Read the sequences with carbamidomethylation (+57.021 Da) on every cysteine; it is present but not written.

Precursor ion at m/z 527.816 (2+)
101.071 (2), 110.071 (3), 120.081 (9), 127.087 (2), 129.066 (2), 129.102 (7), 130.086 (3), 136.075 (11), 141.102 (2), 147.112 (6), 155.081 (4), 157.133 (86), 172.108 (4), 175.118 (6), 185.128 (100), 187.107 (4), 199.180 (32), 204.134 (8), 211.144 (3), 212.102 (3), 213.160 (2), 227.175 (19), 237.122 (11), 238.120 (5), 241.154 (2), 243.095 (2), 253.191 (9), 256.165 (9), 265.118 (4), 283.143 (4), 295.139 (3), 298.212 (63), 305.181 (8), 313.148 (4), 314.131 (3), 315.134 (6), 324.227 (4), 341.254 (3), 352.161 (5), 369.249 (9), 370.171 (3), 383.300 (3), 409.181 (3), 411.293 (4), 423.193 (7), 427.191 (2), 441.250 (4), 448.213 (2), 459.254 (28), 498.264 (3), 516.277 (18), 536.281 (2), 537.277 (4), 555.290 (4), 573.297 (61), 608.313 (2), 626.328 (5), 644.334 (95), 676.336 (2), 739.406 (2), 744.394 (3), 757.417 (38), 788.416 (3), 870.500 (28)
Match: AILLAGGPGTGK - confident
Calculated mass: 1053.6182 Da; Matched intensity: 80%; Backbone bonds with an ion: 9 of 11; Protein: RuvB-like helicase (DASC09_033060, A0AAV5QMP4); Order taken from the database: A1-I2, P8-G9
Labelled peaks:
147.11  y1
204.13  y2
305.18  y3
459.25  y5
516.28  y6
573.30  y7
644.33  y8
757.42  y9
870.50  y10
185.13  b2
298.21  b3
411.29  b4
129.10  y1-H2O
130.09  y1-NH3
187.11  y2-NH3
498.26  y6-H2O
555.29  y7-H2O
626.33  y8-H2O
739.41  y9-H2O
157.13  a2
383.30  a4
101.07  internal AG-CO
127.09  internal GP-CO
129.07  internal AG
155.08  internal GP
199.18  internal IL-CO
212.10  internal GGP
227.18  internal IL
313.15  internal GPGT

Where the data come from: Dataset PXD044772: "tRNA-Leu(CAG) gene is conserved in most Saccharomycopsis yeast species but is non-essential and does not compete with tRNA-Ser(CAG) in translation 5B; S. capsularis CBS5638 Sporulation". Species sampled: Saccharomycopsis capsularis. Sample conditions: strain: CBS5638; material: cells; treatment: sporulation; time: 24 days; medium: YM agar. Proteolysis: trypsin. Data were collected on Q Exactive. The software merged each recognised isotope cluster into one peak at charge 1.